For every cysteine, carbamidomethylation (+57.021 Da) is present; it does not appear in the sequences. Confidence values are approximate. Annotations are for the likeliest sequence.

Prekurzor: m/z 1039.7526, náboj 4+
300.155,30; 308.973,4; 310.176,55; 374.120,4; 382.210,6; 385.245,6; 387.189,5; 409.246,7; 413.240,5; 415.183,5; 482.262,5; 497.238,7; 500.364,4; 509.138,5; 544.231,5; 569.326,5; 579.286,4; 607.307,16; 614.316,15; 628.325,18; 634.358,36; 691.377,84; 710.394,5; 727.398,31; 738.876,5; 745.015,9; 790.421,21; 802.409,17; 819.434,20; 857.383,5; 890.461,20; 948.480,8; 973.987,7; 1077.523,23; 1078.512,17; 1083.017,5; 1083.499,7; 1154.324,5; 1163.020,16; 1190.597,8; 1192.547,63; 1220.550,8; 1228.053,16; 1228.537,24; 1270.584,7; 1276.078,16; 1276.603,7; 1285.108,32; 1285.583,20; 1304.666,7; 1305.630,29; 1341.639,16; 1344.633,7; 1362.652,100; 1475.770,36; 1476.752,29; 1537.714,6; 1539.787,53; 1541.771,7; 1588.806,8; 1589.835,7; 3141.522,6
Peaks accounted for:
y2+ +YK: 310.176
y3+ +V: 409.246
y5+ +PQ: 634.358
y6+ +G: 691.377
y7+ +Q: 819.434
y8+ +E: 948.480
y9+ +E: 1077.523
y10+ +D: 1192.547
y11+ +I: 1305.630
y12+ +G: 1362.652
y14+ +LI: 1588.806
b3+ +IAD: 300.155
b4+ +I: 413.240
b6+ +SQ: 628.325
b7+ +V: 727.398
b8+ +Y: 890.461
b17++: 973.987
b21++: 1228.053
y7-NH3+: 802.409
y12-H2O+: 1344.633
b5-H2O+: 482.262
b22-NH3++: 1276.078
a4+: 385.245
internal-DEE: 374.120
internal-GPQV: 382.210
internal-ADIS: 387.189
internal-GIDE: 415.183
Potential peptides:
1) IADISQVYTQNAEM[Oxidation]RPLGCCMILIGIDEEQGPQVYK, probability 80%
2) IADISQVYTQNAEMRPLGCCM[Oxidation]ILIGIDEEQGPQVYK, probability 20%
Same sequence; the site is what is uncertain.
Protein match: Proteasome subunit alpha type-6 (PSMA6, P60900); Neutral mass: 4154.981 Da

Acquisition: The sample originates from Homo sapiens. Sample details: strain: OVCAR5; material: exosomes from cell culture; health: epithelial ovarian cancer; method: Q Exactive LC-MS/MS. Protease: trypsin. The data were collected using HCD fragmentation.